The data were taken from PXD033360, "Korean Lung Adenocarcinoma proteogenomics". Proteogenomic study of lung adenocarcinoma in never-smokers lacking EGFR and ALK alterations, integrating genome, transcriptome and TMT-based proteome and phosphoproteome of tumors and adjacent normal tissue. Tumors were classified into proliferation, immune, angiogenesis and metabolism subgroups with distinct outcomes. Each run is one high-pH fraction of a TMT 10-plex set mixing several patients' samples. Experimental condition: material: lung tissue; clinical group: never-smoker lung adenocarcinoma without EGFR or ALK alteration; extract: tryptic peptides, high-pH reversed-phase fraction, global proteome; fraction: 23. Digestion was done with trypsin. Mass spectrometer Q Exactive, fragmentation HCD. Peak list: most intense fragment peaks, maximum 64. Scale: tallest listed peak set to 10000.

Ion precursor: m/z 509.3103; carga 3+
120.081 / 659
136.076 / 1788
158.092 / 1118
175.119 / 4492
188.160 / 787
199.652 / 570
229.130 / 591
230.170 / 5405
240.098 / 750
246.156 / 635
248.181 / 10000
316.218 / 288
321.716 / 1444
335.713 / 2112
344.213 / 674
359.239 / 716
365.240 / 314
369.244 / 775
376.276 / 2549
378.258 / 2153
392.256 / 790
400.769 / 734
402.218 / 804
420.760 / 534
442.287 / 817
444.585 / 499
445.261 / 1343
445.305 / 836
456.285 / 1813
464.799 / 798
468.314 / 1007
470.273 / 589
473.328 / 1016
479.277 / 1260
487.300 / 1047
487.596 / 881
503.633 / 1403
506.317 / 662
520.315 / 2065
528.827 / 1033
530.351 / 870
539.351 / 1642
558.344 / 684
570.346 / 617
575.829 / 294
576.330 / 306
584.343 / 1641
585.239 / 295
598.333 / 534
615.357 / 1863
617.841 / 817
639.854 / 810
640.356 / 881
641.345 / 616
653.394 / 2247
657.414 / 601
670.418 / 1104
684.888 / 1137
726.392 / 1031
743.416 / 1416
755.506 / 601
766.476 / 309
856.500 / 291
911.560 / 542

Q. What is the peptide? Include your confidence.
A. [TMT6plex]-RVANIQQQLAR (99%)

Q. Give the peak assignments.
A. 158.092 [y1-NH3]; 175.119 [y1]; 229.130 [y2-NH3]; 230.170 [intact tag]; 246.156 [y2]; 335.713 [b4++]; 359.239 [y3]; 392.256 [b5++]; 456.285 [b6++]; 468.314 [b2-NH3]; 470.273 [y4-NH3]; 487.300 [y4]; 503.633 [p-NH3+++]; 520.315 [b7++]; 539.351 [b3-NH3]; 575.829 [b8-NH3++]; 576.330 [b8-NH3++ M+1]; 584.343 [b8++]; 598.333 [y5-NH3]; 615.357 [y5]; 653.394 [b4-NH3]; 670.418 [b4]; 726.392 [y6-NH3]; 743.416 [y6]; 766.476 [b5-NH3]; 856.500 [y7]; 911.560 [b6]

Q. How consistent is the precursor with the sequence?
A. That is an error of +2.6 ppm, since the calculated m/z is 509.3090.

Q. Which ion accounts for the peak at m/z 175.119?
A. The ion y1 accounts for m/z 175.119: the last residue (R), charge 1+.

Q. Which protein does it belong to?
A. Protein WWC3 (WWC3, Q9ULE0), residues 368 to 378.